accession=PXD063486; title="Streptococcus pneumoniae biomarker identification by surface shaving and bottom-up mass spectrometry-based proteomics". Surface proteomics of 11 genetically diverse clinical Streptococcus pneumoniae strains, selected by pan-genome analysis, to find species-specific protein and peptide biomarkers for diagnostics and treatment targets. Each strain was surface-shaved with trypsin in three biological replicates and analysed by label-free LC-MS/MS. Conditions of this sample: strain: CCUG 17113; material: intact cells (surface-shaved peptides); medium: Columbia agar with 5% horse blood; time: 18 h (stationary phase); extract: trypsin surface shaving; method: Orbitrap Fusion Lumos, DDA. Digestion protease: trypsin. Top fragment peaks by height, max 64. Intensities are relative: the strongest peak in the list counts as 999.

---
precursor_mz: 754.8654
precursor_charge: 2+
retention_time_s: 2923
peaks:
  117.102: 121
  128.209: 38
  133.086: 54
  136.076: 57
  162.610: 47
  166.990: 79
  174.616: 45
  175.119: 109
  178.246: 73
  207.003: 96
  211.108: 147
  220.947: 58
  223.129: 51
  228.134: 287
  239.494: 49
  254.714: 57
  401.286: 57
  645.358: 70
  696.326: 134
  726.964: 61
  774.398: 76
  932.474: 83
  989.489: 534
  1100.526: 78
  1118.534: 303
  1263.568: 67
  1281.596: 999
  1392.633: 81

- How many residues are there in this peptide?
  It has 13 residues.

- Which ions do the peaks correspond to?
  y1 +R (175.119), y3 +LI (401.286), y5 +DE (645.358), y6 +E (774.398), y8 +GT (932.474), y9 +G (989.489), y10 +E (1118.534), y11 +Y (1281.596), b2 +VQ (228.134), y10-H2O (1100.526), y12-NH3 (1392.633), y12-H2O²⁺ (696.326), b2-NH3 (211.108), immonium Y (136.076)

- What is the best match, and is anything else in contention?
  VQYEGGTEDELIR (99%)

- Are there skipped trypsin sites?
  None were missed.